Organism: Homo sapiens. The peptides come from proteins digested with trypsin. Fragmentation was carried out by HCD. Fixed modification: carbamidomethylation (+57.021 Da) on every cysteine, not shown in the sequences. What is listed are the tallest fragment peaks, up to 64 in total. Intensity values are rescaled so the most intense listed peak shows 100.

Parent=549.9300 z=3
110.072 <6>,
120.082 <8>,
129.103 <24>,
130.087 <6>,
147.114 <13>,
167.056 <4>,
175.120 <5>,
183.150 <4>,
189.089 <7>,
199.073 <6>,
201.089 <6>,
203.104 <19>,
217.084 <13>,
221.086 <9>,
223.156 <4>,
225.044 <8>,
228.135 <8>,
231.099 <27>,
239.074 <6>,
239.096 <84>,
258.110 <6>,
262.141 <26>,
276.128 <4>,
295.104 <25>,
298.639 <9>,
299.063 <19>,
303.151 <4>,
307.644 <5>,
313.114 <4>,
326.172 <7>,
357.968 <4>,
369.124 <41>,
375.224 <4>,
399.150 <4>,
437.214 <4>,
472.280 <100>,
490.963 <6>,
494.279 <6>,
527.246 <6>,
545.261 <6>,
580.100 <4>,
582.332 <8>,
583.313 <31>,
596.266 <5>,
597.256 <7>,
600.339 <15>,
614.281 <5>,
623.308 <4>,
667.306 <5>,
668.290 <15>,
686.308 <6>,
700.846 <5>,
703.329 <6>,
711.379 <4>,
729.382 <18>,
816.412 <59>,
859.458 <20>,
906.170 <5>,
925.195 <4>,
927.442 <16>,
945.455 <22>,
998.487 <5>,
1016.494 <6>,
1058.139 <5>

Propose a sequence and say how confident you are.
TELNSSAESEQPLDK
Conf.: confident, 99%

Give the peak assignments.
472.28 y4, 816.41 y7, 583.31 y5-NH3, 231.10 b2, 262.14 y2, 129.10 y1-H2O, 945.46 y8, 203.10 a2, 729.38 y6, 927.44 y8-H2O, 600.34 y5, 217.08 int. ES, 147.11 y1, 582.33 y5-H2O, 228.14 int. LN, 189.09 int. ES-CO, 326.17 b3-H2O, 545.26 b5, 130.09 y1-NH3, 201.09 int. AE, 686.31 b7-NH3, 1016.49 y9, 703.33 b7, 199.07 int. ES-H2O, 527.25 b5-H2O, 258.11 int. EQ, 998.49 y9-H2O, 614.28 b6-H2O, 375.22 y3

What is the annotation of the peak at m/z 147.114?
m/z 147.114: y1, the last residue (K), charge 1+.

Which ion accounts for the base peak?
The peak at m/z 472.280 belongs to y4, i.e. the last 4 residues (PLDK), charge 1+.

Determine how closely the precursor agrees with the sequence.
From the calculated m/z, 549.9285, an error of +2.8 ppm follows.

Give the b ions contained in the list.
b2, b5 and b7.